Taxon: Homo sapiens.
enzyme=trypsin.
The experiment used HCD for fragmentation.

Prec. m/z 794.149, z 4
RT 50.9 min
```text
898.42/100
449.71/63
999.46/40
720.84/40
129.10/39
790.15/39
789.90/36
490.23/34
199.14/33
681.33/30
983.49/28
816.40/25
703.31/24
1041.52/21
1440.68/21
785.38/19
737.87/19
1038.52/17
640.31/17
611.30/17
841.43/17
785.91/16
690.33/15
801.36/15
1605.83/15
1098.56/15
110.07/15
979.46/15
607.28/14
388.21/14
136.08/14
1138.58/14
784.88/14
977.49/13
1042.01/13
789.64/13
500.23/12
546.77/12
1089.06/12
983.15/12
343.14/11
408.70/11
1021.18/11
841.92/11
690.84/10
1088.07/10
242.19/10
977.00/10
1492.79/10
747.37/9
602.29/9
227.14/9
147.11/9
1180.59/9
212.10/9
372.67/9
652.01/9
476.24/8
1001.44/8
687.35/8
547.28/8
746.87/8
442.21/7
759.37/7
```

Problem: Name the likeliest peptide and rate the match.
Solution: (+42.01)-ALSDHHIYLEGTLLKPNMVTPGHAC(+57.02)TQK - confident, 99%

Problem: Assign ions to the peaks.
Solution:
m/z 147.11: y1
m/z 607.28: y5
m/z 372.67: y6 2+
m/z 801.36: y7
m/z 898.42: y8
m/z 449.71: y8 2+
m/z 999.46: y9
m/z 500.23: y9 2+
m/z 1440.68: y13
m/z 720.84: y13 2+
m/z 784.88: y14 2+
m/z 841.43: y15 2+
m/z 977.00: y18 2+
m/z 1041.52: y19 2+
m/z 983.15: y26 3+
m/z 227.14: b2
m/z 703.31: b6
m/z 816.40: b7
m/z 408.70: b7 2+
m/z 979.46: b8
m/z 490.23: b8 2+
m/z 546.77: b9 2+
m/z 611.30: b10 2+
m/z 690.33: b12 2+
m/z 746.87: b13 2+
m/z 1605.83: b14
m/z 1038.52: b18 2+
m/z 1088.07: b19 2+
m/z 1138.58: b20 2+
m/z 129.10: y1-H2O
m/z 1089.06: y20-H2O 2+
m/z 602.29: b10-H2O 2+
m/z 681.33: b12-H2O 2+
m/z 737.87: b13-H2O 2+
m/z 199.14: a2
m/z 789.64: precursor-H2O 4+
m/z 789.90: precursor-NH3 4+
m/z 212.10: internal PN
m/z 242.19: internal LK
m/z 343.14: internal PNM
m/z 442.21: internal PNMV
m/z 640.31: internal PNMVTP
m/z 110.07: imm. H
m/z 136.08: imm. Y
m/z 747.37: b13 2+ iso1
m/z 785.38: y14 2+ iso1
m/z 790.15: precursor-NH3 4+ iso1
m/z 983.49: y26 3+ iso1